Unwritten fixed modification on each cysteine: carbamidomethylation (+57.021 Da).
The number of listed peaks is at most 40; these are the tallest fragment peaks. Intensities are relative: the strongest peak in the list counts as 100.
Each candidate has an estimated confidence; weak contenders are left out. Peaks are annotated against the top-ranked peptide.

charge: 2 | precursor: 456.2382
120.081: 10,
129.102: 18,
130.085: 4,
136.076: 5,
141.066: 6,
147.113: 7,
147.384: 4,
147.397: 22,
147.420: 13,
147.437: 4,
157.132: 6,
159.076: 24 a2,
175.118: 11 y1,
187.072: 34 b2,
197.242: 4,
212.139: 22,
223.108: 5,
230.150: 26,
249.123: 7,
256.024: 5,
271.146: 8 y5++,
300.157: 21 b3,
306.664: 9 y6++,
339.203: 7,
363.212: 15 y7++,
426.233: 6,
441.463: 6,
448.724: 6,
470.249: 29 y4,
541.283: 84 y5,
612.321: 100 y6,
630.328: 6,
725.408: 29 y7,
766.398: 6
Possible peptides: {"GELAAGHTR": 0.99}
Mods: none | Chemical formula: C37H62N14O13 | Precursor error: -0.3 ppm | Explained intensity: 64% | Bond coverage: 5 of 8 | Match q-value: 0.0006 | Stretches of unproven order: G1-E2, G6-T8

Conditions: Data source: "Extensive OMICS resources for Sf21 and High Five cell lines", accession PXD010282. The study covers Spodoptera frugiperda and Trichoplusia ni. Sample conditions: strain: High Five; material: cells; extract: tryptic peptides, high pH reversed-phase prefractionated; method: MaxQuant Andromeda peak list, HCD FTMS. enzyme=trypsin. Fragment m/z values are singly charged equivalents where a charge could be assigned, and as recorded otherwise.